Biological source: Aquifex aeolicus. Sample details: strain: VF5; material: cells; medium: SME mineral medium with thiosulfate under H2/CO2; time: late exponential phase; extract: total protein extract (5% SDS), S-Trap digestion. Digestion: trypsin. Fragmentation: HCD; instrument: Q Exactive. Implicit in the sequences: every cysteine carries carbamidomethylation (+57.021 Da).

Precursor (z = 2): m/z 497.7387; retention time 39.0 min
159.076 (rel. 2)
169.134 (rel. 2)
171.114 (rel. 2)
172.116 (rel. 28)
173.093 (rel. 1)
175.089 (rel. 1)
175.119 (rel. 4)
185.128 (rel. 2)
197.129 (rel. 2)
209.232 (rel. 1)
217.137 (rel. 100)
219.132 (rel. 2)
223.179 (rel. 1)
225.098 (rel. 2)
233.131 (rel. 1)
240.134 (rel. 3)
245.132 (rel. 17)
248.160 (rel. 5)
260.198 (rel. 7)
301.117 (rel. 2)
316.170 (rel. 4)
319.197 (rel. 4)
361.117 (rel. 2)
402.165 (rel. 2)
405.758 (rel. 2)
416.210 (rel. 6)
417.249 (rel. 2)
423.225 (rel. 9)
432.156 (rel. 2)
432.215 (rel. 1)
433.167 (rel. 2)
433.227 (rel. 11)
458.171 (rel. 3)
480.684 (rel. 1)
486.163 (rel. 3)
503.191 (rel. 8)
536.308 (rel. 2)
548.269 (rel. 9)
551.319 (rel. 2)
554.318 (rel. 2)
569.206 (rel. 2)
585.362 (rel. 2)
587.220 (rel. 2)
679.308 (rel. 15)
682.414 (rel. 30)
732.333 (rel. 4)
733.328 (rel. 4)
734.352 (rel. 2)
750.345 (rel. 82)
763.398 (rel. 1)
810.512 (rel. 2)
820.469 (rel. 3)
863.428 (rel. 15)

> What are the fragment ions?
mz,ion
173.093,internal AT
185.128,internal IA
217.137,a2
245.132,b2
248.160,y2
301.117,internal DNA
316.170,b3
319.197,y3
361.117,internal MDN
402.165,internal DNAT
416.210,y4-NH3
432.156,internal AMDN
432.215,y8++
548.269,y5
679.308,y6
732.333,y7-H2O
750.345,y7
863.428,y8

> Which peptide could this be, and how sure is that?
1. MIAMDNATK (prob. 0.99)

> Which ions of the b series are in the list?
b2 and b3.

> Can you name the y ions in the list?
y2, y3, y5, y6, y7 and y8.